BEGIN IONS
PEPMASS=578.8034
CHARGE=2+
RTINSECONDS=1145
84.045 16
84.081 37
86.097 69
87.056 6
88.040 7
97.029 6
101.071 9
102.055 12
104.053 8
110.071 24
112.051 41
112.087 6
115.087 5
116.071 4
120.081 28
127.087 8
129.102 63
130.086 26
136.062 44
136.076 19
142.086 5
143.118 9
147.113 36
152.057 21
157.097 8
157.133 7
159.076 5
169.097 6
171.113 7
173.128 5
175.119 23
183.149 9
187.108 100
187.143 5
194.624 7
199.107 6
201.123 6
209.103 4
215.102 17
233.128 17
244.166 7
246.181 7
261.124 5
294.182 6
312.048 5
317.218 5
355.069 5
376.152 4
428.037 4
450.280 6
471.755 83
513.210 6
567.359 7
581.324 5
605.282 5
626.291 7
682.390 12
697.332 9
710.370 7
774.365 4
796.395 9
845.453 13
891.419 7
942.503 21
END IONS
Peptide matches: {"DVPYDHIAVK": "99%"}
Modifications: none | Chemical formula: C53H81N13O16 | Error: -0.2 ppm | Bonds covered: 7 of 9 | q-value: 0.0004 | Protein match: Carbamoyl phosphate synthase large chain (carB, Q9A4D6) | Location: 898-907 | Observed mass: 1155.592 Da
Matched peaks: y1+ +K at 147.113 | y2+ +V at 246.181 | y3+ +A at 317.218 | y5+ +HI at 567.359 | y6+ +D at 682.390 | y7+ +Y at 845.453 | y8+ +P at 942.503 | y8++ at 471.755 | b2+ +DV at 215.102 | y1-H2O+ at 129.102 | y1-NH3+ at 130.086 | a1+ at 88.040 | a2+ at 187.108 | int AV-CO at 143.118 | int AV at 171.113 | int PY-CO at 233.128 | int PY at 261.124 | int PYD at 376.152 | int PYDH at 513.210 | int PYDHI at 626.291 | int PYDHIA at 697.332 | imm K-NH3 at 84.081 | imm L/I at 86.097 | imm H at 110.071 | imm Y at 136.076

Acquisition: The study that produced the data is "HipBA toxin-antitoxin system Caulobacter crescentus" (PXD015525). Species sampled: Caulobacter vibrioides NA1000. Experimental condition: strain: NA1000; material: cells; genotype: wild type; time: exponential phase; medium: PYE; extract: SCX fraction, IMAC phosphopeptide enrichment. Enzyme used for proteolysis: trypsin. The peptide ions were fragmented by HCD; the mass spectrometer was Q Exactive.